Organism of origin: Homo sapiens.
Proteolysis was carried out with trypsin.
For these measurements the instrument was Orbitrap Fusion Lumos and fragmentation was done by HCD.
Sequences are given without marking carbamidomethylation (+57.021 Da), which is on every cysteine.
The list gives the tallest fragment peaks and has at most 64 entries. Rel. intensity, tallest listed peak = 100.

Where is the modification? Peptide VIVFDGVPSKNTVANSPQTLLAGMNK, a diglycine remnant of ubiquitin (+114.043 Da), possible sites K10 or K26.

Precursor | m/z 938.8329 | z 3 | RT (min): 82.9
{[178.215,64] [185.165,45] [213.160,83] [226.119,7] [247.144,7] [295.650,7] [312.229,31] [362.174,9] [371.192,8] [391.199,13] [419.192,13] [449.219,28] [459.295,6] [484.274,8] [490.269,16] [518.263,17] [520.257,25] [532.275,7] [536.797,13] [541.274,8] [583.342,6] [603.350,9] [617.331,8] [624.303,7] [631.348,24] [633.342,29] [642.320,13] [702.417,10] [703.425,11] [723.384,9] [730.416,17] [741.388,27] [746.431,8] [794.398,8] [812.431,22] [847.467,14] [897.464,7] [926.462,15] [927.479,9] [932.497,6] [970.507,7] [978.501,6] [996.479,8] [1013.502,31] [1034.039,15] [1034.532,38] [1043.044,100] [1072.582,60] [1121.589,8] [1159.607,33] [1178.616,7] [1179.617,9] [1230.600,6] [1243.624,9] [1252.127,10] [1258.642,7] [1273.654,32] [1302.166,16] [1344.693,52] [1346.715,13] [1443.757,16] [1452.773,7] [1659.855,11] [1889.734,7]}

Judged by y10 at 1072.582, y11 at 1159.607 and y13 at 1344.693, the fit is to K10 and not to K26. Site: K10. Peptide: VIVFDGVPSK(+114.04)NTVANSPQTLLAGMNK.

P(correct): 99%
Fragment matches:
- y19++, 1043.044
- b2, 213.160
- y10, 1072.582
- y13, 1344.693
- a2, 185.165
- y19-NH3++, 1034.532
- y11, 1159.607
- y12, 1273.654
- b3, 312.229
- y6, 633.342
- y4, 449.219
- int PSK(+114.04)NTV, 741.388
- y5, 520.257
- b6, 631.348
- b7, 730.416
- y14, 1443.757
- y19-H2O++, 1034.039
- y8, 847.467
- y10++, 536.797
- int VFDG, 419.192
- int PSK(+114.04)NT, 642.320
- y23++, 1252.127
- a7, 702.417
- y23-NH3++, 1243.624
- int VFD, 362.174
- a6, 603.350
- y7, 746.431
- int PSK(+114.04)N, 541.274
- y22++, 1178.616
- int PQ, 226.119
- b13-H2O, 1452.773
- int VF, 247.144
- b4, 459.295